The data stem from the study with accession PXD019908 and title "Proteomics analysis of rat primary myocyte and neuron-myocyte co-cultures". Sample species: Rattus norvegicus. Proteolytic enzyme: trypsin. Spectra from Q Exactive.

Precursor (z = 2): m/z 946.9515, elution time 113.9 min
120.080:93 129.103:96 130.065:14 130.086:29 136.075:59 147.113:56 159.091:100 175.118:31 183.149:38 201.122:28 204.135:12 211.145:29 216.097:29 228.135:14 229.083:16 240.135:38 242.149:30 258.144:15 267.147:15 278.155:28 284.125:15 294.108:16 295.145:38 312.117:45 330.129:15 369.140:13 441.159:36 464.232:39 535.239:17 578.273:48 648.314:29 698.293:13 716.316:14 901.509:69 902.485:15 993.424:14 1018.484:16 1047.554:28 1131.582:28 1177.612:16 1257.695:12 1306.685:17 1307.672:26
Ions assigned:
m/z 159.091: Imm-W
m/z 129.103: y1-H2O
m/z 120.080: Imm-F
m/z 901.509: y7
m/z 147.113: y1
m/z 578.273: y4
m/z 312.117: b3-H2O
m/z 464.232: y3
m/z 183.149: PL-CO internal
m/z 240.135: EK-H2O internal
m/z 441.159: b4-H2O
m/z 130.086: y1-NH3
m/z 211.145: PL internal
m/z 278.155: y2
m/z 229.083: b2
m/z 1177.612: y9
m/z 258.144: EK internal
m/z 330.129: b3
m/z 716.316: b6
m/z 228.135: LN internal
m/z 698.293: b6-H2O
Interpretation: (+27.99)-EATEKEFEPLLNWMK (confidence 0.85)
Modifications: formylation on the N-terminus
Formula: C86H129N19O27S
Mass error: -7.5 ppm
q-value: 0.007
Organism: Rattus norvegicus
Measured neutral mass: 1891.888 Da
Order not fixed by the main ion series: E1-A2, E4-E6, F7-E8, P9-L11